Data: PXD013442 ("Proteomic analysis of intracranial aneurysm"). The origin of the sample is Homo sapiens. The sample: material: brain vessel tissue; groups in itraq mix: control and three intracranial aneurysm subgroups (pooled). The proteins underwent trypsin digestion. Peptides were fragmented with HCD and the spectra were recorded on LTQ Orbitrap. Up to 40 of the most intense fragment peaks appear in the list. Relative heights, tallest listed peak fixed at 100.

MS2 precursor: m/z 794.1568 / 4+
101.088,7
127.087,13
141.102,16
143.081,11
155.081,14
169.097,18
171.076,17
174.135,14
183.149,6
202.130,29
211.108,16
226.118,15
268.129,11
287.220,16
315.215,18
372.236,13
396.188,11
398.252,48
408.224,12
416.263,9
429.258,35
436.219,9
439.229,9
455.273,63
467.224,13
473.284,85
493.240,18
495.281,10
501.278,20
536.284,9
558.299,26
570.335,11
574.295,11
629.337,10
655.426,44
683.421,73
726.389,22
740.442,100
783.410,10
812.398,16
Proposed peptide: [+144.1021]-GLTGPIGPP[+15.9949]GPAGAP[+15.9949]GDK[+144.1021]GESGP[+15.9949]SGPAGPTGAR
Posterior probability: 0.10
Alternative assignments: [+144.1021]-GLTGPIGP[+15.9949]P[+15.9949]GPAGAP[+15.9949]GDK[+144.1021]GESGPSGPAGPTGAR 0.10; [+144.1021]-GLTGPIGPP[+15.9949]GP[+15.9949]AGAP[+15.9949]GDK[+144.1021]GESGPSGPAGPTGAR 0.10
Observed mass: 3172.598 Da
Peak identities, taking the likeliest candidate: 127.087 is GP-CO internal, 141.102 is PA-CO internal, 143.081 is P[+15.9949]G-CO internal, 155.081 is GP internal, 169.097 is PA internal, 171.076 is P[+15.9949]G internal, 174.135 is a1, 202.130 is b1, 211.108 is PP[+15.9949] internal, 226.118 is GPA internal, 268.129 is GPP[+15.9949] internal, 287.220 is a2, 315.215 is b2, 396.188 is P[+15.9949]GPAG internal, 398.252 is b3-H2O, 416.263 is b3, 436.219 is PP[+15.9949]GPA internal, 455.273 is b4-H2O, 467.224 is P[+15.9949]GPAGA internal, 473.284 is b4, 493.240 is PP[+15.9949]GPAG internal, 501.278 is y5, 558.299 is y6, 570.335 is b5, 574.295 is DK[+144.1021]GE internal, 629.337 is y7, 655.426 is a6, 683.421 is b6, 726.389 is y8, 740.442 is b7, 783.410 is y9